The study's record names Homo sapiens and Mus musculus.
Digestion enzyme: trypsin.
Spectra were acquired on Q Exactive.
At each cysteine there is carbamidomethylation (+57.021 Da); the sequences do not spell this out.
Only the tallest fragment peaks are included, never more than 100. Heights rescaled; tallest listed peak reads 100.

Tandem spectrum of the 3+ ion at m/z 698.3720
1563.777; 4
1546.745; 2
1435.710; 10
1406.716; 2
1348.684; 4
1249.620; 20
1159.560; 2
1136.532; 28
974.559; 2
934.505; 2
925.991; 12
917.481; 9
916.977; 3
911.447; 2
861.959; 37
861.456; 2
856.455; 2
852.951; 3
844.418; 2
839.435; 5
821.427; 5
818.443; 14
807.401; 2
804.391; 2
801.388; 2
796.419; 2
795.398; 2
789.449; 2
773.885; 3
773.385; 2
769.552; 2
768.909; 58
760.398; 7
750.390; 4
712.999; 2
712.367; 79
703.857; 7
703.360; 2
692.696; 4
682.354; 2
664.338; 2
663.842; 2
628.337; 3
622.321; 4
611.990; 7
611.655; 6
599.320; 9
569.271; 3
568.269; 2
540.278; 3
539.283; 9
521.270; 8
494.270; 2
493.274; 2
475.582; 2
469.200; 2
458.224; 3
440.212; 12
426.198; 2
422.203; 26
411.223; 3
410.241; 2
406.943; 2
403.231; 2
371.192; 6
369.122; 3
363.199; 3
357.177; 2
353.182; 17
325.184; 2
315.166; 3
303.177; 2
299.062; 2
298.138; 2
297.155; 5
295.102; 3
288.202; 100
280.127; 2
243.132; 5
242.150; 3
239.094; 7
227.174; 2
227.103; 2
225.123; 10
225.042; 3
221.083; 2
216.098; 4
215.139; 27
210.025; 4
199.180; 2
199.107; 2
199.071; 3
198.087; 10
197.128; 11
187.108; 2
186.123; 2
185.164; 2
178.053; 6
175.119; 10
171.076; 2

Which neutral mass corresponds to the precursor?
(m/z − 1.00728) × 3 = 2092.094 Da.

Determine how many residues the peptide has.
The peptide is 18 residues long.

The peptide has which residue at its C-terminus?
Arginine, symbol R.

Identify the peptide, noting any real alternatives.
EIQSVLPENQVPRAEDLR
Confidence: near certain, 99%

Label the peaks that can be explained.
y1 (175.12); internal-SV (187.11); internal-VP (197.13); internal-QS-H2O (198.09); internal-PE-CO (199.11); a2 (215.14); internal-QS (216.10); b2-H2O (225.12); internal-PE (227.10); internal-IQ (242.15); b2 (243.13); y2 (288.20); internal-QSV-H2O (297.16); internal-QSV (315.17); internal-QVP (325.18); b3-H2O (353.18); b3 (371.19); y3 (403.23); b4-H2O (440.21); b4 (458.22); internal-PENQ (469.20); b5-H2O (539.28); internal-PENQV (568.27); y10++ (599.32); y11++ (663.84); y11++ iso1 (664.34); internal-PRAEDL (682.35); precursor-NH3+++ (692.70); y12-H2O++ (703.36); y12-NH3++ (703.86); y12++ (712.37); y13-NH3++ (760.40); y13++ (768.91); y14++ (818.44); y7-NH3 (839.44); y15-H2O++ (852.95); y7 (856.46); y15++ (861.96); y16-H2O++ (916.98); y16-NH3++ (917.48); y16++ (925.99)
Likely also present: LAKVDATEESDLAQQYGVR (3+, m/z 698.36): y4 (494.27); y6 (750.39); y7 (821.43); y8 (934.51)